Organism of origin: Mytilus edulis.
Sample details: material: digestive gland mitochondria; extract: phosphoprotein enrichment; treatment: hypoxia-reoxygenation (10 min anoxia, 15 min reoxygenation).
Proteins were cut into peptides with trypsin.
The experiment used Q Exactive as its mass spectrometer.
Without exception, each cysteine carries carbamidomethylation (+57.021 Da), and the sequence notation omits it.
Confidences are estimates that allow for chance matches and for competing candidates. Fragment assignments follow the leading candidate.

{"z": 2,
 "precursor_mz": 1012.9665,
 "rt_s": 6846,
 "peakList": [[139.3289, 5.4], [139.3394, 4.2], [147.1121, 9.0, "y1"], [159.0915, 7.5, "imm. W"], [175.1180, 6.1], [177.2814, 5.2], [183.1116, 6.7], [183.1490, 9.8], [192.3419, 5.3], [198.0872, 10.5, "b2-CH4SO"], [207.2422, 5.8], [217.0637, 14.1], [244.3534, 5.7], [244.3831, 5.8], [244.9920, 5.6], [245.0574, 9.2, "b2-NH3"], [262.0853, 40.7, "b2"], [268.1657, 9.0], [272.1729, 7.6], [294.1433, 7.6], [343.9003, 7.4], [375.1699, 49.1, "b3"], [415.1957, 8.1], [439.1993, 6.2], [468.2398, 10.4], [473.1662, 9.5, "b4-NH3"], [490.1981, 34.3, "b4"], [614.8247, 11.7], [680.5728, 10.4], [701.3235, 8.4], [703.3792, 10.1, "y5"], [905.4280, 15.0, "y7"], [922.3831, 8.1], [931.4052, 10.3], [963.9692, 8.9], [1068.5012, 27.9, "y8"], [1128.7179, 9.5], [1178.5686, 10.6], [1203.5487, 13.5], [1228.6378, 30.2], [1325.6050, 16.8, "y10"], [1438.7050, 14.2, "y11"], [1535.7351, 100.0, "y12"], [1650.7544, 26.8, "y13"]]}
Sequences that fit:
  M(ox)NLDPIEQYSDEQLWK (0.99)
Mods: oxidation on M1
Error: -0.6 ppm
Matched intensity: 60%
Bond coverage: 9 of 15
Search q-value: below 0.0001
Protein: ABC-type glutathione-S-conjugate transporter (MEDL_3617, A0A8S3PYI9)
Residues: 1034-1049
Observed mass: 2023.918 Da
Stretches of unproven order: M1-N2, E7-Q8, S10-D11, E12-W15